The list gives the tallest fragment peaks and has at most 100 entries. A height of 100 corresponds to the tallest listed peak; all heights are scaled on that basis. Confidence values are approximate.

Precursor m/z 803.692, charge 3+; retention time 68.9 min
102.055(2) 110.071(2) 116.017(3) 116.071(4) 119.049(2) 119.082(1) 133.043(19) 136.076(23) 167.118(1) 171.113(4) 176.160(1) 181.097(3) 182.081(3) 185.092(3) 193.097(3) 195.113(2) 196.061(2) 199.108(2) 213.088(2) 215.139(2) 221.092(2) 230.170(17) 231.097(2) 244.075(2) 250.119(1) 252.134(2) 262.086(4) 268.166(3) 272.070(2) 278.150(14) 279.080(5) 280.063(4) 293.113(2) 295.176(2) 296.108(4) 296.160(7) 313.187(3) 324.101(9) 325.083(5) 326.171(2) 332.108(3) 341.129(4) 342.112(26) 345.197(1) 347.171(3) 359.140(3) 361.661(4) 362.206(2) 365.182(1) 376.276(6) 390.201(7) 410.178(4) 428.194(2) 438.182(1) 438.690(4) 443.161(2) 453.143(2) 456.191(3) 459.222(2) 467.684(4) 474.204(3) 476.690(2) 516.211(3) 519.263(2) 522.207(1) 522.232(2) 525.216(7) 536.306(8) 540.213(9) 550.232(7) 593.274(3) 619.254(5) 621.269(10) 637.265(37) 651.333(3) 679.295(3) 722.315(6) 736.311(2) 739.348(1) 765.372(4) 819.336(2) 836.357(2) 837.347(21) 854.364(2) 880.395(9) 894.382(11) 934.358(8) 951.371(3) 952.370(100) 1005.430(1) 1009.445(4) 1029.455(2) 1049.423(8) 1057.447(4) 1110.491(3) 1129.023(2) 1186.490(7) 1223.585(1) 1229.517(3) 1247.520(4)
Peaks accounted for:
* 102.055 = Imm-E
* 133.043 = Imm-C(cam)
* 136.076 = Imm-Y
* 230.170 = whole tag
* 326.171 = y3++
* 345.197 = b1
* 376.276 = y1
* 519.263 = b3
* 536.306 = y2
* 651.333 = y3
* 679.295 = b4
* 736.311 = b5
* 765.372 = y4
* 880.395 = y5
* 894.382 = b7
* 1009.445 = y6
* 1029.455 = a8
* 1057.447 = b8
* 1110.491 = y7
* 1186.490 = b9
* 1223.585 = y8
Likeliest peptide: [TMT6plex]-DSSC[Carbamidomethyl]GTGYELTEDNDC[Carbamidomethyl]K[TMT6plex]
Confidence: very strong
Other possibilities: n/a
Mods: a TMT 6/10/11-plex tag on the N-terminus, carbamidomethylation on C4, carbamidomethylation on C16 and a TMT 6/10/11-plex tag on K17 | Calculated mass: 2408.0514 Da | Explained intensity: 23% | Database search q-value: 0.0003 | Protein: Fibulin-1 (FBLN1, A0A8P0P8W2) | Location: 304-320 | Neutral mass: 2408.054 Da

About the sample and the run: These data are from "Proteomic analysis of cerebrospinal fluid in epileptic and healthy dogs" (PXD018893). The sample was prepared from Canis lupus familiaris. Cerebrospinal fluid proteomes of healthy dogs, dogs with idiopathic epilepsy with or without antiepileptic medication, and dogs with seizures due to structural brain abnormalities were compared. Individual samples were TMT-labelled and multiplexed with a pooled internal standard. CSF proteins (35 µg) reduced, alkylated, acetone-precipitated, trypsin-digested, TMT sixplex labelled with pooled internal standard; nanoLC on 50 cm PepMap C18, 120 min gradient, Q Exactive Plus positive mode DDA Top8 with HCD. Protein digestion was performed with trypsin. Measured on Q Exactive Plus.